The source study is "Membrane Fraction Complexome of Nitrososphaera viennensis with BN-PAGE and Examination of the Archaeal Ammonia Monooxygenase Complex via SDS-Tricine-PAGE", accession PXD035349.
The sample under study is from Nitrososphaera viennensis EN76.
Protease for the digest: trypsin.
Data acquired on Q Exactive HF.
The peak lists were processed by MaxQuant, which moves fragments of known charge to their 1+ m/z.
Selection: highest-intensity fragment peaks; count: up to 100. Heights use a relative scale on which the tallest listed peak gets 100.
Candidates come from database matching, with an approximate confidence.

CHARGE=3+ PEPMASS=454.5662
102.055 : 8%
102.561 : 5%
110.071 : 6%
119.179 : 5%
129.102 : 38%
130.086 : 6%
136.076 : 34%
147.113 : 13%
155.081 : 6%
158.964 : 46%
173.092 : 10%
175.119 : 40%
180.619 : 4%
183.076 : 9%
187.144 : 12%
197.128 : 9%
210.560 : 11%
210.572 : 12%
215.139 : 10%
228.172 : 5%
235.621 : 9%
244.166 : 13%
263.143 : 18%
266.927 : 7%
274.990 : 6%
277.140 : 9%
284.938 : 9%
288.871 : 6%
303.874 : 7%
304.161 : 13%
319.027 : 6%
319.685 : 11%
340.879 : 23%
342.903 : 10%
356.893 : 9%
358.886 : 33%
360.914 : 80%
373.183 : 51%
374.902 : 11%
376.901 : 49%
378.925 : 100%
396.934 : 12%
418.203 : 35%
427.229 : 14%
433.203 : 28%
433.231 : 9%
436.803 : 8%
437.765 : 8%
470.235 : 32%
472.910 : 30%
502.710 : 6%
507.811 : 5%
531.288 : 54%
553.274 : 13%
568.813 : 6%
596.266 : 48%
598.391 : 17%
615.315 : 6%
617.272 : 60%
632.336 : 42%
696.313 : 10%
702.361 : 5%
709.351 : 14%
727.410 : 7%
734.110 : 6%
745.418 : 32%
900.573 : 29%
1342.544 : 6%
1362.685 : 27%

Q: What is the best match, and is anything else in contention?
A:
#1 TRDPM[Oxidation]LTLQDR	secure

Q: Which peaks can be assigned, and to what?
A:
- y1, 175.119
- y3, 418.203
- y4, 531.288
- y5, 632.336
- y6, 745.418
- b3, 373.183
- b4, 470.235
- b4 2+, 235.621
- b5, 617.272
- y5-NH3, 615.315
- y6-H2O, 727.410
- b5-CH4SO, 553.274
- precursor-CH4SO 3+, 433.231

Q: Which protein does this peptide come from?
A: Exosome complex RNA-binding protein (ecr, A0A060HLZ5), residues 71 to 81.

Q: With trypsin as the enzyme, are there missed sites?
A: Cleavage was missed after R2, for a total of 1.